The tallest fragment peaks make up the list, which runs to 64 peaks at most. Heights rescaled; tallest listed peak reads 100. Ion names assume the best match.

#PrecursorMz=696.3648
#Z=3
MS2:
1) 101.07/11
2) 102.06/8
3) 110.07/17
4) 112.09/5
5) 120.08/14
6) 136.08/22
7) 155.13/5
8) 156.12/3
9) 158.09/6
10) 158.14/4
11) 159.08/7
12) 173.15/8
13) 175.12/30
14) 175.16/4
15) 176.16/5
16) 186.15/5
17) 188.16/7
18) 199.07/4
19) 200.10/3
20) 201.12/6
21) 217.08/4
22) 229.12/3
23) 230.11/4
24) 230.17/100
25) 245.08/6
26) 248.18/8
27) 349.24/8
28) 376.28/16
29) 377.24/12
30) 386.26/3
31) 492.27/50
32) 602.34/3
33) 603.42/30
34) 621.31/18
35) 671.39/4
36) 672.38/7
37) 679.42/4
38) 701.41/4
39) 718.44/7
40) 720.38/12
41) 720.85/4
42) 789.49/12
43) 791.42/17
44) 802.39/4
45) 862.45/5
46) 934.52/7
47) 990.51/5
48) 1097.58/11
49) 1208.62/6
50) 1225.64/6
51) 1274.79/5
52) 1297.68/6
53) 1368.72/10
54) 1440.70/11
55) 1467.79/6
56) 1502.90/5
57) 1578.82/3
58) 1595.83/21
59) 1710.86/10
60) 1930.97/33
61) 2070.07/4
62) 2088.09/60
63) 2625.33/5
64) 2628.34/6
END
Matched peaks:
ion	m/z
y1	175.12
y3	603.42
y4	718.44
y6	934.52
y7	1097.58
y8	1225.64
y12	1595.83
y13	1710.86
b1	377.24
b2	492.27
b3	621.31
b4	720.38
b5	791.42
b6	862.45
b7	990.51
y1-NH3	158.09
y4-NH3	701.41
y8-NH3	1208.62
y12-NH3	1578.82
a1	349.24
int(SE-H2O)	199.07
int(AQ)	200.10
int(EV-CO)	201.12
int(SE)	217.08
int(EV)	229.12
int(N(+0.98)E)	245.08
int(EDK(+229.16))	602.34
immonium Q	101.07
immonium E	102.06
immonium R-NH3	112.09
immonium F	120.08
immonium Y	136.08
whole tag	230.17
Peptide candidates:
1. (+229.16)-FN(+0.98)EVAAQYSEDK(+229.16)AR (confidence 99%)
Mods: a TMT 6/10/11-plex tag on the N-terminus, deamidation on N2 and a TMT 6/10/11-plex tag on K12; Formula: C86[13C]8H145N21[15N]2O30; Matched intensity: 62%; Bond coverage: 11 of 13; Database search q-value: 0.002; From protein: Peptidyl-prolyl cis-trans isomerase NIMA-interacting 4 (PIN4, Q9Y237); Observed mass: 2086.073 Da

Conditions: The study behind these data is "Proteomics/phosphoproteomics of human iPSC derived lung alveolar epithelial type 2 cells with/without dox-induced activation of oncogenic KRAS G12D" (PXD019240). Origin (species): Homo sapiens. Recorded for this sample: strain: iPSC line with NKX2-1 GFP and SFTPC tdTomato reporters; material: iPSC-derived alveolar epithelial type 2 cells; genotype: doxycycline-inducible KRAS G12D in AAVS1; extract: whole proteome; tmt mix: doxycycline vs vehicle. Proteins were cut into peptides with trypsin. Measurements were performed with Q Exactive HF-X as the instrument. The peak lists were processed by MaxQuant, which moves fragments of known charge to their 1+ m/z.